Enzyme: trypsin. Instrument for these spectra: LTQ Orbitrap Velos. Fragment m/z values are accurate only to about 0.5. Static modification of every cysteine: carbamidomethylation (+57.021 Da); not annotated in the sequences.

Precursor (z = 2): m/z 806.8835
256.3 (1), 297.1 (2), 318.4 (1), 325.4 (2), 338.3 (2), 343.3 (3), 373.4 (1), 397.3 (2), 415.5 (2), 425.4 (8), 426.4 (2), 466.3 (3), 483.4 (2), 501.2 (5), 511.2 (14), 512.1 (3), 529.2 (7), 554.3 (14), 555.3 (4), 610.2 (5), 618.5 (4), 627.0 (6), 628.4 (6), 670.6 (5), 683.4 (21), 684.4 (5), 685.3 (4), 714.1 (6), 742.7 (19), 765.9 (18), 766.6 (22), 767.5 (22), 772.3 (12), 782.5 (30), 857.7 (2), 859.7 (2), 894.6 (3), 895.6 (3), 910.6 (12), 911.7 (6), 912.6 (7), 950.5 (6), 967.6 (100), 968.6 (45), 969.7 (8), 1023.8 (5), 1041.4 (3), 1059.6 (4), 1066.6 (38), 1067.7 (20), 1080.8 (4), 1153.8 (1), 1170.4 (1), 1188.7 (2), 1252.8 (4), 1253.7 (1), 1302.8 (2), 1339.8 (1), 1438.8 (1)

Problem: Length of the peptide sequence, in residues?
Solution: A total of 14 residues.

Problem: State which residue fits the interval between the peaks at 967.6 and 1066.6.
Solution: Gap 99.0: valine (V), residue mass 99.1.

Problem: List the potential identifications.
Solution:
- EGSSWVGEVEKYSR	probable

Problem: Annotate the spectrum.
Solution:
ion	m/z
b4-H2O	343.3
y3	425.4
y3 isotope	426.4
b5-H2O	529.2
y10++	627.0
b6-H2O	628.4
y11++	670.6
y12++	714.1
y13++	742.7
y7	910.6
y7 isotope	911.7
y8-NH3	950.5
y8	967.6
y8 isotope	968.6
y9	1066.6
y9 isotope	1067.7
b11	1188.7
y10	1252.8
y10 isotope	1253.7
b13	1438.8

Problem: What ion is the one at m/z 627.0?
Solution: You are looking at y10++ at m/z 627.0, which corresponds to the last 10 residues (WVGEVEKYSR), charge 2+.